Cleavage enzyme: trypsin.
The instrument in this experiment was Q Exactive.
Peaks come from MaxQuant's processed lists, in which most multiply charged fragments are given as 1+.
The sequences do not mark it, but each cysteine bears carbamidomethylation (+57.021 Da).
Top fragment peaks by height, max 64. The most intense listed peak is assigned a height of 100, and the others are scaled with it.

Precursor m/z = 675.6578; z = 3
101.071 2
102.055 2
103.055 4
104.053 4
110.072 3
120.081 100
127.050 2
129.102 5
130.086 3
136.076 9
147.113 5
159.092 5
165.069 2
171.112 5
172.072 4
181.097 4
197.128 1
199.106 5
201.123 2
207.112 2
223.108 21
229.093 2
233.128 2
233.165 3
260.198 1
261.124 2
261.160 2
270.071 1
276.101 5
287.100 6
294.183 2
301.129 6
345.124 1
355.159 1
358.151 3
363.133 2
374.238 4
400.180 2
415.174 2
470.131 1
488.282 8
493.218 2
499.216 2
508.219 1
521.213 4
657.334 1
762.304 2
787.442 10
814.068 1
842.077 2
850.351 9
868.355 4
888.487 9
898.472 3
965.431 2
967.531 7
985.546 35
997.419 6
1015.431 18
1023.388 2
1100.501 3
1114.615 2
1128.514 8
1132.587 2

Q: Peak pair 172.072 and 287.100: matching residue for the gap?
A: The residue matching the gap of 115.028 is aspartate (D), residue mass 115.027.

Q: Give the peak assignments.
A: immonium Q at 101.07 | immonium M at 104.05 | immonium F at 120.08 | y1-H2O at 129.10 | y1-NH3 at 130.09 | y1 at 147.11 | immonium W at 159.09 | internal PT-CO at 171.11 | b2 at 172.07 | internal PT-H2O at 181.10 | internal PT at 199.11 | internal NN at 229.09 | y2 at 260.20 | internal IM[Oxidation] at 261.12 | b3-NH3 at 270.07 | internal M[Oxidation]Q at 276.10 | b3 at 287.10 | internal WN at 301.13 | internal M[Oxidation]QS-H2O at 345.12 | internal M[Oxidation]QS at 363.13 | y3 at 374.24 | b4 at 400.18 | internal WNN at 415.17 | y4 at 488.28 | y5-NH3 at 657.33 | b7 at 762.30 | y6 at 787.44 | y7 at 888.49 | y8-H2O at 967.53 | y8 at 985.55 | b9-NH3 at 1023.39 | y9-H2O at 1114.62

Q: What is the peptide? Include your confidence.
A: GNDIM[Oxidation]QSMFPTLWNNIK - very likely or GNDIMQSM[Oxidation]FPTLWNNIK - long shot
The site of the modification is ambiguous.

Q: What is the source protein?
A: Apolipoprotein Bb, tandem duplicate 1 isoform X1 (apobb.1, A0A8M2B7H0), residues 696 to 712.

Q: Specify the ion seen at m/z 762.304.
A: m/z 762.304 is identified as b7, representing the first 7 residues (GNDIMQS), charge 1+.

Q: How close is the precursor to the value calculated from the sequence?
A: The computed m/z is 675.6571; the error is therefore +1.0 ppm.